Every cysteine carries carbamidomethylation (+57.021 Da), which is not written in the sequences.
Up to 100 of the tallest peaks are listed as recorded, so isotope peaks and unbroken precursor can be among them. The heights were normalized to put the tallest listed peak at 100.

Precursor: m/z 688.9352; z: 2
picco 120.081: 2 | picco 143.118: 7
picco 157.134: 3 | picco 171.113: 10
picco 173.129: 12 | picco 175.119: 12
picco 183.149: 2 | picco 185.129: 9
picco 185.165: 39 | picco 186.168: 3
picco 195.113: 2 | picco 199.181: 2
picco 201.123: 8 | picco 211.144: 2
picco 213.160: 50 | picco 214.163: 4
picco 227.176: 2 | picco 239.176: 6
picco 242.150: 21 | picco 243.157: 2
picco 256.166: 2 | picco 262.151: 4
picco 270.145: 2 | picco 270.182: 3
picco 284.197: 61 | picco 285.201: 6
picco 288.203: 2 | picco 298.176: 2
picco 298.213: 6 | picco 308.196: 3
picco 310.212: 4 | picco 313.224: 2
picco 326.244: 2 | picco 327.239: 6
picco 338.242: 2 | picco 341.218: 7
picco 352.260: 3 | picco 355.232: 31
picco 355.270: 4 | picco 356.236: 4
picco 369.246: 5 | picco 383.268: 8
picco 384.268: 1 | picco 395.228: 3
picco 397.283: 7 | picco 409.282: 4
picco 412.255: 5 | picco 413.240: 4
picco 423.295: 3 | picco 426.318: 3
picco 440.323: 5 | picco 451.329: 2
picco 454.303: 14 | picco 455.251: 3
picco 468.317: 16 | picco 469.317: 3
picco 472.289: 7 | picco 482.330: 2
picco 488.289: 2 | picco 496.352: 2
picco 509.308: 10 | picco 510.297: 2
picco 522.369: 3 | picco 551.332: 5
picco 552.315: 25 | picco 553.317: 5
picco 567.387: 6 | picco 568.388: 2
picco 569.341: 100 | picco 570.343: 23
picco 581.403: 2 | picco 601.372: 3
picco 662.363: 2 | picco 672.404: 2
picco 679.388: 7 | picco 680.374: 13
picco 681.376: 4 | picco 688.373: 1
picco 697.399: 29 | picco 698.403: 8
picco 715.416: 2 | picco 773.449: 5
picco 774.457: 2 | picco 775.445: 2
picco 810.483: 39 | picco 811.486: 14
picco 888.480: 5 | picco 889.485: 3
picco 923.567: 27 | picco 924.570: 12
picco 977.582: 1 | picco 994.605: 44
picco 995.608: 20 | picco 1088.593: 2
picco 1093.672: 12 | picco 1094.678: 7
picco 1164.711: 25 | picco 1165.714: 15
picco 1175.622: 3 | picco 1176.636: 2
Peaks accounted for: int. AV-CO at 143.12 | int. IA-CO at 157.13 | int. AV at 171.11 | int. LS-CO at 173.13 | y1 at 175.12 | int. PL-CO at 183.15 | int. IA at 185.13 | a2 at 185.17 | a2 iso1 at 186.17 | int. PP at 195.11 | int. LL-CO at 199.18 | int. LS at 201.12 | int. PL at 211.14 | b2 at 213.16 | b2 iso1 at 214.16 | int. LL at 227.18 | int. LQ at 242.15 | y2 at 262.15 | b3 at 284.20 | b3 iso1 at 285.20 | int. PLS at 298.18 | int. ALL at 298.21 | int. PPL at 308.20 | int. LLQ at 355.23 | a4 at 355.27 | int. LLQ iso1 at 356.24 | b4 at 383.27 | b4 iso1 at 384.27 | int. PPLS at 395.23 | int. VALL at 397.28 | b5 at 454.30 | y4 at 472.29 | y5-H2O at 551.33 | y5-NH3 at 552.32 | y5-NH3 iso1 at 553.32 | b6 at 567.39 | b6 iso1 at 568.39 | y5 at 569.34 | y5 iso1 at 570.34 | y6-H2O at 679.39 | y6-NH3 at 680.37 | y6-NH3 iso1 at 681.38 | y6 at 697.40 | y6 iso1 at 698.40 | y7 at 810.48 | y7 iso1 at 811.49 | y8 at 923.57 | y8 iso1 at 924.57 | y9-NH3 at 977.58 | y9 at 994.61 | y9 iso1 at 995.61 | y10 at 1093.67 | y10 iso1 at 1094.68 | y11 at 1164.71 | y11 iso1 at 1165.71
Possible peptides:
1) VIAVALLQPPLSR - 99%
PTMs: none
Molecular formula: C64H113N17O16
Theoretical neutral mass: 1375.8551 Da
Matched intensity: 84%
Precursor neutral mass: 1375.856 Da

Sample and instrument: Conditions of this sample: run type: standard. Precursors were fragmented using HCD. Material: synthetic peptides.